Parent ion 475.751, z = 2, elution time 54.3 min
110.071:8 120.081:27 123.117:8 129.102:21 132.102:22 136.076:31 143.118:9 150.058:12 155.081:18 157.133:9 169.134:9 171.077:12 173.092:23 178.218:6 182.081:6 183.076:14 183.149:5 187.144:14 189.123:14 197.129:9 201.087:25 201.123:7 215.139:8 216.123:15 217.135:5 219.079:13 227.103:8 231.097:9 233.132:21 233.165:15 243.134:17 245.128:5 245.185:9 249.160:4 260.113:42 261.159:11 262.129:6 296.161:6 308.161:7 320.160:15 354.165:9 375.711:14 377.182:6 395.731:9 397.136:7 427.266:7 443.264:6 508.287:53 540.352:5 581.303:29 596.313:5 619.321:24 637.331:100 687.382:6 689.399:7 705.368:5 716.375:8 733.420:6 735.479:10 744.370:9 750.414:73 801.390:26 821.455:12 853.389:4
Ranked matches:
1) EALERYGL (0.99)
Modifications: none; Theoretical neutral mass: 949.4869 Da; Explained intensity: 52%; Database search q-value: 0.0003; Observed mass: 949.487 Da; Residues the ladder does not order: R5-Y6
Assignments:
110.071 8 n/a
120.081 27 n/a
123.117 8 n/a
129.102 21 n/a
132.102 22 y1
136.076 31 immonium Y
143.118 9 n/a
150.058 12 n/a
155.081 18 n/a
157.133 9 n/a
169.134 9 n/a
171.077 12 n/a
173.092 23 a2
178.218 6 n/a
182.081 6 n/a
183.076 14 b2-H2O
183.149 5 n/a
187.144 14 n/a
189.123 14 y2
197.129 9 n/a
201.087 25 b2
201.123 7 n/a
215.139 8 internal LE-CO
216.123 15 n/a
217.135 5 n/a
219.079 13 n/a
227.103 8 n/a
231.097 9 n/a
233.132 21 n/a
233.165 15 n/a
243.134 17 internal LE
245.128 5 n/a
245.185 9 n/a
249.160 4 n/a
260.113 42 n/a
261.159 11 n/a
262.129 6 n/a
296.161 6 b3-H2O
308.161 7 n/a
320.160 15 n/a
354.165 9 n/a
375.711 14 y6^2
377.182 6 n/a
395.731 9 n/a
397.136 7 n/a
427.266 7 n/a
443.264 6 n/a
508.287 53 y4
540.352 5 n/a
581.303 29 b5-H2O
596.313 5 n/a
619.321 24 y5-H2O
637.331 100 y5
687.382 6 n/a
689.399 7 n/a
705.368 5 n/a
716.375 8 n/a
733.420 6 n/a
735.479 10 n/a
744.370 9 b6-H2O
750.414 73 y6
801.390 26 b7-H2O
821.455 12 y7
853.389 4 n/a

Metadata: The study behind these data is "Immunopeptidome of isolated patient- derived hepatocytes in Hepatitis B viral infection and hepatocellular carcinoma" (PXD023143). The biological source of the sample is Homo sapiens. Experimental condition: extract: HLA-I bound peptides (immunoprecipitation). Take into account that no protease digestion was applied to these peptides. The peptide ions were fragmented by HCD; the mass spectrometer was Orbitrap Fusion Lumos.